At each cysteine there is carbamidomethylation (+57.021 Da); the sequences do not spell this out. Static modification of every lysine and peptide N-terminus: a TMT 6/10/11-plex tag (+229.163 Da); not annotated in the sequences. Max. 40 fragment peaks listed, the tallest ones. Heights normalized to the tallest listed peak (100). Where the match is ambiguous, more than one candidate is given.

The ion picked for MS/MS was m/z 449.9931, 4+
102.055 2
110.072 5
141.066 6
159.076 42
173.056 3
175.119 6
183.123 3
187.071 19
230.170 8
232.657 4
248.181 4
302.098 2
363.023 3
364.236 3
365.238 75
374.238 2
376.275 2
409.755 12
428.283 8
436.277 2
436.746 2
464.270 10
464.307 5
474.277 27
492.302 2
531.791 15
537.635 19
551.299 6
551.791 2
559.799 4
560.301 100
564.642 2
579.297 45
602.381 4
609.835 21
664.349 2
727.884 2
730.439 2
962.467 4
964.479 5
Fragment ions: 560.30 (y8^2), 579.30 (b3), 474.28 (y6^2), 609.84 (y9^2), 531.79 (y7^2), 409.76 (y5^2), 230.17 (tag ion), 175.12 (y1), 551.30 (a3), 602.38 (y3-NH3), 173.06 (internal GD), 302.10 (internal GDE), 374.24 (y4^2), 730.44 (y4-NH3), 102.06 (imm(E)), 551.79 (y8-NH3^2)
Call: DAYVGDEAQSKR, probability 99%
Mods: only the fixed ones
Calculated monoisotopic mass: 1795.9470 Da
Precursor mass error: -2.1 ppm
Intensity explained: 53%
Neutral mass: 1795.943 Da
Residues the ladder does not order: D1-Y3, Q9-K11

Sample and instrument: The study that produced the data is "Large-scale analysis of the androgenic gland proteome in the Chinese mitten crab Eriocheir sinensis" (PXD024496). Material from Eriocheir sinensis was analysed. Sample details: material: androgenic gland. Protein cleavage by trypsin. For these measurements the instrument was Q Exactive HF and fragmentation was done by HCD.